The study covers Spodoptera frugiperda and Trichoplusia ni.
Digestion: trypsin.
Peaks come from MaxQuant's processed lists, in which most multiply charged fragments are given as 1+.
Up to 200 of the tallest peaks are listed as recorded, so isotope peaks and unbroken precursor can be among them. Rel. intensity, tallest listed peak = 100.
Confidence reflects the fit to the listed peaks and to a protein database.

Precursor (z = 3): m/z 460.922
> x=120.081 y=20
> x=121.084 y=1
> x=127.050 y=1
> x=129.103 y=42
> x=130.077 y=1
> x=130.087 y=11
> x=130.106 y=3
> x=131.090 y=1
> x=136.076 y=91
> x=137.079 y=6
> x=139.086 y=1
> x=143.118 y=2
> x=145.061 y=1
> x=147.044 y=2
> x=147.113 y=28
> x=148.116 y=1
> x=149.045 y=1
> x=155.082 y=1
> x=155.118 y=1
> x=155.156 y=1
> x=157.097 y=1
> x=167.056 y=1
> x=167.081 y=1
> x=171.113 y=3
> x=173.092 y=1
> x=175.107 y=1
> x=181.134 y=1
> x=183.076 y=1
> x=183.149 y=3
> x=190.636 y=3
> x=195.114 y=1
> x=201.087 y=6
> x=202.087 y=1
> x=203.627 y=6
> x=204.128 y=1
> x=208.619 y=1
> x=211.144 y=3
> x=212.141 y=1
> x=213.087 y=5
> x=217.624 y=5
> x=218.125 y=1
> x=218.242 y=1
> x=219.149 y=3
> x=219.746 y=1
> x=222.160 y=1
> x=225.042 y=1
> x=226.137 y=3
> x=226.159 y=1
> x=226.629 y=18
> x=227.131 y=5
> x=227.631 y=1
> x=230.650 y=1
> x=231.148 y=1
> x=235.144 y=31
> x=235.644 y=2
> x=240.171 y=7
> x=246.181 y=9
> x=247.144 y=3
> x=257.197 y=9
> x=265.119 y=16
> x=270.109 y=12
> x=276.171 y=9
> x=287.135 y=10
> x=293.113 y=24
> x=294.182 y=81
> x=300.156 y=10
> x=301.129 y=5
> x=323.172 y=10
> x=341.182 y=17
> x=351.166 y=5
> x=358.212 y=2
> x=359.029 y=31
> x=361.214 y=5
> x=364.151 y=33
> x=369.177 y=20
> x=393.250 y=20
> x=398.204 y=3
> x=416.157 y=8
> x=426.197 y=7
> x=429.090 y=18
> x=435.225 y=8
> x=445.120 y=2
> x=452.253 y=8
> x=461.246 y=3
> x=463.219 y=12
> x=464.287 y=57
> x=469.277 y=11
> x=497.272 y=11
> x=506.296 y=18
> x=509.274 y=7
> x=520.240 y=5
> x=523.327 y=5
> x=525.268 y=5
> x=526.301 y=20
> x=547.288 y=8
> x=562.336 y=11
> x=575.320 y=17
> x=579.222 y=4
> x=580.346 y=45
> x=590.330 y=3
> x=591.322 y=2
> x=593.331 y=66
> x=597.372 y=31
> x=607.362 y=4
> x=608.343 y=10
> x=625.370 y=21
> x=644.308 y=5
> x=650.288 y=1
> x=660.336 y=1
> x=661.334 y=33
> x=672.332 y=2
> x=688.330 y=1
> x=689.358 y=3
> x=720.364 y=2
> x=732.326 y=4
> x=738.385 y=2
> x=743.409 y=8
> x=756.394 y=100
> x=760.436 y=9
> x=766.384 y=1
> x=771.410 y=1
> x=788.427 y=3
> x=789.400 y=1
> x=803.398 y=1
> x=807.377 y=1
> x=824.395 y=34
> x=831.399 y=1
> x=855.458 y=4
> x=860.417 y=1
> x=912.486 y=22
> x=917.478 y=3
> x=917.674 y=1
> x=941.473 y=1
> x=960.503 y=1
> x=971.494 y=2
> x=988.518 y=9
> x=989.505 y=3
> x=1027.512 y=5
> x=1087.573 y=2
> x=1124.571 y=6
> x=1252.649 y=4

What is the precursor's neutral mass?
The neutral mass is 1379.744 Da, from (m/z − 1.00728) × 3.

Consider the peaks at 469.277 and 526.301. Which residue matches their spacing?
The distance between the peaks is 57.024, which fits the residue mass of glycine (G), 57.021.

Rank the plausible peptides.
1. KKPN(deam)GVYEAVFK - 98%

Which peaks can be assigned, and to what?
* 120.081 = immonium F
* 121.084 = immonium F M+1
* 129.103 = b2²⁺
* 130.087 = y1-NH3
* 131.090 = y1-NH3 M+1
* 136.076 = immonium Y
* 137.079 = immonium Y M+1
* 143.118 = int AV-CO
* 147.113 = y1
* 148.116 = y1 M+1
* 157.097 = int GV
* 171.113 = int AV
* 173.092 = int EA-CO
* 183.076 = int EA-H2O
* 201.087 = int EA
* 213.087 = int PN(deam)
* 219.149 = int VF-CO
* 226.137 = b4-H2O²⁺
* 226.629 = b4-NH3²⁺
* 227.131 = b4-NH3²⁺ M+1
* 227.631 = b4-NH3²⁺ M+2
* 235.144 = b4²⁺
* 235.644 = b4²⁺ M+1
* 240.171 = b2-NH3
* 247.144 = int VF
* 257.197 = b2
* 265.119 = int YE-CO
* 270.109 = int PN(deam)G
* 276.171 = y2-H2O
* 293.113 = int YE
* 294.182 = y2
* 300.156 = int EAV
* 341.182 = int KPN(deam)
* 364.151 = int YEA
* 369.177 = int PN(deam)GV
* 393.250 = y3
* 398.204 = int KPN(deam)G
* 452.253 = b4-NH3
* 463.219 = int VYEA
* 464.287 = y4
* 469.277 = b4
* 509.274 = b5-NH3
* 526.301 = b5
* 575.320 = y5-H2O
* 593.331 = y5
* 597.372 = a6
* 607.362 = b6-H2O
* 608.343 = b6-NH3
* 625.370 = b6
* 738.385 = y6-H2O
* 756.394 = y6
* 760.436 = a7
* 771.410 = b7-NH3
* 788.427 = b7
* 855.458 = y7
* 912.486 = y8
* 917.478 = b8
* 971.494 = b9-NH3
* 988.518 = b9
* 1027.512 = y9
* 1087.573 = b10
* 1124.571 = y10
* 1252.649 = y11

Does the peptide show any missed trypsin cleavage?
Missed cleavages: 1; C-terminal to K1.

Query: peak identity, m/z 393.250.
That's y3 at m/z 393.250, in other words the last 3 residues (VFK), charge 1+.

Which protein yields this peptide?
Dolichyl-diphosphooligosaccharide--protein glycosyltransferase 48 kDa subunit (LOC113504454, A0A7E5WQV8, Trichoplusia ni), residues 345 to 356.

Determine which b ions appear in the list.
b2, b4, b5, b6, b7, b8, b9 and b10.